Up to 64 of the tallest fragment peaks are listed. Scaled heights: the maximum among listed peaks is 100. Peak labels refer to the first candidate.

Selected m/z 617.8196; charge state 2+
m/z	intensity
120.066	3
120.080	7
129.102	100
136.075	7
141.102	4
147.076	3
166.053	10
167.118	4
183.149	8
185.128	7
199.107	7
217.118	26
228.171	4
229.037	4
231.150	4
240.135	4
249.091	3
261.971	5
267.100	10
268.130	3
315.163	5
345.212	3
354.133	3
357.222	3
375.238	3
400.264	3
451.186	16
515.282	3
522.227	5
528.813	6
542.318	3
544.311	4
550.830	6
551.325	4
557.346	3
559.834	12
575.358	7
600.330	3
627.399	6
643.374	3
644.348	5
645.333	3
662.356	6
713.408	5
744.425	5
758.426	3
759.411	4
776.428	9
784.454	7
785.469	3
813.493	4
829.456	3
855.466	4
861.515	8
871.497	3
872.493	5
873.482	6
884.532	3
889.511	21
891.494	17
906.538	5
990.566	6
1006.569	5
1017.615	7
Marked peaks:
- 166.053: y1
- 249.091: y2-H2O
- 267.100: y2
- 315.163: b2
- 354.133: y3
- 451.186: y4
- 522.227: y5
- 600.330: b5
- 713.408: b6
- 784.454: b7
Sequences that fit:
#1 KE[+57.0215]ITALAPSTM[+15.9949] (doubtful)
#2 [+57.0215]-KEITALAPSTM[+15.9949] (doubtful)
Localization is not certain.
Measured neutral mass: 1233.625 Da

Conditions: The biological source of the sample is Homo sapiens. Sample details: material: frontal cortex; clinical group: Alzheimer's disease. Protease for the digest: Lys-N. Precursors were fragmented using HCD; instrument: Orbitrap Eclipse.